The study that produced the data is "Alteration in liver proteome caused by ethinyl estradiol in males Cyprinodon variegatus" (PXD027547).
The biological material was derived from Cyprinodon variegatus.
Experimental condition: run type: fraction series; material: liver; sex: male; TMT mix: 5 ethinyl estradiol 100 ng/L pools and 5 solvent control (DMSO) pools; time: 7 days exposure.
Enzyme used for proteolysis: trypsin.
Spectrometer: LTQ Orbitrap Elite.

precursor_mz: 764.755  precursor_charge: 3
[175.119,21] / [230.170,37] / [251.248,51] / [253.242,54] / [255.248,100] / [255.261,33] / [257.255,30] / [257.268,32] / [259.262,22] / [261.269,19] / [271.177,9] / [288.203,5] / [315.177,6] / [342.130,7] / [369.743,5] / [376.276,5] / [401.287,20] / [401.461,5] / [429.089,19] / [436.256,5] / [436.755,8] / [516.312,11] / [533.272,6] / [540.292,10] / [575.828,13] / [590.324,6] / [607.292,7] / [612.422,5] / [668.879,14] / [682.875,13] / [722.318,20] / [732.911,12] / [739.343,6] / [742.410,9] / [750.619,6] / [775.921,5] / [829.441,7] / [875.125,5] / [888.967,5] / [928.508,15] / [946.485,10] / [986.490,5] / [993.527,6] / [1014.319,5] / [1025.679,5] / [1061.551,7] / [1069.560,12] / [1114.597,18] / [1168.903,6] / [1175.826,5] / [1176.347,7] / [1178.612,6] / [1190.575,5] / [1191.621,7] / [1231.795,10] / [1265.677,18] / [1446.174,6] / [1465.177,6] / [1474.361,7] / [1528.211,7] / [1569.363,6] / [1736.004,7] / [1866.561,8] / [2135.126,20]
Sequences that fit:
- [TMT6plex]-FDDDK[TMT6plex]VSVVSPEDILR (secure)
Modifications: a TMT 6/10/11-plex tag on the N-terminus and a TMT 6/10/11-plex tag on K5 | From protein: Ubiquitin carboxyl-terminal hydrolase (A0A3Q2G4A6) | Taxon: Cyprinodon variegatus | Measured neutral mass: 2291.243 Da
Peaks accounted for: 175.119 = y1; 230.170 = intact tag; 271.177 = y2-NH3; 288.203 = y2; 342.130 = int(PED); 401.287 = y3; 516.312 = y4; 540.292 = b5^2; 607.292 = b3; 682.875 = b8^2; 722.318 = b4; 742.410 = y6; 775.921 = b10^2; 829.441 = y7; 888.967 = b12^2; 928.508 = y8; 946.485 = b13^2; 1114.597 = y10; 1265.677 = b7